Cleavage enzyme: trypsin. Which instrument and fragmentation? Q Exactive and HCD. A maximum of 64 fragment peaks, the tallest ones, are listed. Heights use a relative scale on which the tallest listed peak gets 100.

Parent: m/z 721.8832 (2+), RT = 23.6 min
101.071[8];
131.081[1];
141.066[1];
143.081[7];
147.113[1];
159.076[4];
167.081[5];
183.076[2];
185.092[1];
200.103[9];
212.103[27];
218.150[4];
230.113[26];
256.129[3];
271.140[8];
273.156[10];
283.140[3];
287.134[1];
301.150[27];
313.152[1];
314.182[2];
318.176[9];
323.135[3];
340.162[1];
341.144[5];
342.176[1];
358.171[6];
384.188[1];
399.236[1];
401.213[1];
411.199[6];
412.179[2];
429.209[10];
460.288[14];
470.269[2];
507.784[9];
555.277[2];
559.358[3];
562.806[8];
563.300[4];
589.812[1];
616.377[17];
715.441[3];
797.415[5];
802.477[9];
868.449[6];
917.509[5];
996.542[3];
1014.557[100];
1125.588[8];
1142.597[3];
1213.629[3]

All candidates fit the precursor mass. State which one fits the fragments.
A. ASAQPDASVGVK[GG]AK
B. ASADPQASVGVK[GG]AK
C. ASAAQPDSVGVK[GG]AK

Pick C, ASAAQPDSVGVK[GG]AK. In terms of matched b and y ions, the counts are 10 for A, 9 for B and 14 for C.

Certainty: 99%
Fragment assignments:
147.113: y1
218.150: y2
460.288: y3
559.358: y4
616.377: y5
715.441: y6
802.477: y7
917.509: y8
1014.557: y9
507.784: y9++
159.076: b2
230.113: b3
301.150: b4
429.209: b5
996.542: y9-H2O
1125.588: y10-NH3
562.806: y10-H2O++
563.300: y10-NH3++
141.066: b2-H2O
212.103: b3-H2O
283.140: b4-H2O
411.199: b5-H2O
412.179: b5-NH3
131.081: a2
273.156: a4
401.213: a5
143.081: int AA
200.103: int AQ
271.140: int AAQ
314.182: int K[GG]A
341.144: int QPD
358.171: int SAAQ
399.236: int GVK[GG]
470.269: int GVK[GG]A
555.277: int PDSVGV
101.071: imm Q